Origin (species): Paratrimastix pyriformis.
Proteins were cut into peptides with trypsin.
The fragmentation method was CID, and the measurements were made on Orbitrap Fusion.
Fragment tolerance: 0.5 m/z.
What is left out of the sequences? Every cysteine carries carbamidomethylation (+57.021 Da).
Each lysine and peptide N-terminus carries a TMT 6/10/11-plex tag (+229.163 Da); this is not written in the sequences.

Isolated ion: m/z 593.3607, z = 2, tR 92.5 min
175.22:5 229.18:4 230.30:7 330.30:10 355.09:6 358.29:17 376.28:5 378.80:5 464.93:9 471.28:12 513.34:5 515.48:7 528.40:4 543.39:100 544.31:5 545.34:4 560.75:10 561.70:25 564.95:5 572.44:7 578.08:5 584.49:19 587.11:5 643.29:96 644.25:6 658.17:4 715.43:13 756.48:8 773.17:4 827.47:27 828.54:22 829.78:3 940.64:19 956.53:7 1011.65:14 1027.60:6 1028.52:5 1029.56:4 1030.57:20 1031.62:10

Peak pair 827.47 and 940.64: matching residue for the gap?
The two peaks differ by 113.17; this matches leucine or isoleucine (L/I), residue mass 113.08.

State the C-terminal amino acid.
Arginine (R)

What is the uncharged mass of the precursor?
In daltons, 1184.707, from (m/z − 1.00728) × 2.

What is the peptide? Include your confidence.
- QLGDLALAR, 0.99

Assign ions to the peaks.
175.22 (y1); 543.39 (y5); 715.43 (y7); 828.54 (y8); 358.29 (b1); 471.28 (b2); 528.40 (b3); 643.29 (b4); 756.48 (b5); 827.47 (b6); 940.64 (b7); 1011.65 (b8); 229.18 (y2-NH3); 330.30 (a1); 584.49 (prec-H2O++); 544.31 (y5 M+1); 644.25 (b4 M+1)

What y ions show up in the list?
y1, y5, y7 and y8.

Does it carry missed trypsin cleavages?
Missed cleavages: none.